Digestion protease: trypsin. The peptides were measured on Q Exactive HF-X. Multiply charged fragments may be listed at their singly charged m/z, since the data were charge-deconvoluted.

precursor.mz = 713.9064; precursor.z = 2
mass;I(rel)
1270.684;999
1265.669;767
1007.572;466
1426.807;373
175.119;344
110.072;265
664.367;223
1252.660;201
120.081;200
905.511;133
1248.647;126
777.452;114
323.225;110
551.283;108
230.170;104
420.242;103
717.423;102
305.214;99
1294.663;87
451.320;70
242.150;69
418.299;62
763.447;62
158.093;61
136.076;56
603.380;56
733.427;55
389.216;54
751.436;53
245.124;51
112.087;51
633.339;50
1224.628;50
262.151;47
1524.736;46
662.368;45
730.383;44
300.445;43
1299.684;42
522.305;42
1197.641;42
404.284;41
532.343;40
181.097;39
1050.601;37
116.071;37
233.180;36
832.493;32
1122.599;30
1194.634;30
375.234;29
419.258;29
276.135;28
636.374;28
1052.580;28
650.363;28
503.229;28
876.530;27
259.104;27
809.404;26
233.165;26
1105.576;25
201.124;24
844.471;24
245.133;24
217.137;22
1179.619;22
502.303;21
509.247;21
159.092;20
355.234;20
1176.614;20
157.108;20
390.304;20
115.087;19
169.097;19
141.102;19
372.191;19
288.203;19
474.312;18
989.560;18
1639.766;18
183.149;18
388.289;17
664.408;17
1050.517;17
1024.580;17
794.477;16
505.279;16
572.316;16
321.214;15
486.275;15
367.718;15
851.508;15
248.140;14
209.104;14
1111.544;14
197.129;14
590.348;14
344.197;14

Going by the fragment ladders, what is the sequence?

With a charge of 2+, the precursor at m/z 713.9064 amounts to 1425.798 Da as a neutral molecule.

Series: y; read from: C-terminus; start: water plus a proton (19.018):
y1 175.119: +156.101 = R
y2 262.151: +87.032 = S
y3 375.234: +113.083 = L/I
y4 522.305: +147.071 = F
y5 650.363: +128.058 = Q
y6 763.447: +113.084 = L/I
y7 876.530: +113.083 = L/I
y8 1007.572: +131.042 = M
Last y -> MH+ (whole peptide): 419.23 = D with the terminal +304.21

b ions read from the N-terminal end; the starting point is a proton (1.007):
b1 420.242: +419.235 = D with the terminal +304.21
b2 551.283: +131.041 = M
b3 664.367: +113.084 = L/I
b4 777.452: +113.085 = L/I
b5 905.511: +128.059 = Q
b6 1052.580: +147.069 = F
MH+ less water exceeds the last b ion by 356.21, corresponding to an unassigned stretch

The spectrum matches [TMTpro]-DMILQFISR, whose calculated mass is 1425.797 Da. These steps cannot tell L from I.

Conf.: 0.99
Peak assignments: imm R-NH3 112.087; imm F 120.081; y1-H2O 157.108; y1-NH3 158.093; y1 175.119; y2-NH3 245.124; y2 262.151; cleaved tag 305.214; internal ILQ 355.234; y3 375.234; internal LQF 389.216; b1 420.242; internal MILQ 486.275; internal ILQF 502.303; y4-NH3 505.279; y4 522.305; b2 551.283; y5-NH3 633.339; a3 636.374; y5 650.363; b3 664.367; y6 763.447; b4 777.452; y7 876.530; b5 905.511; y8-H2O 989.560; y8 1007.572; a6 1024.580; b6 1052.580; prec 1426.807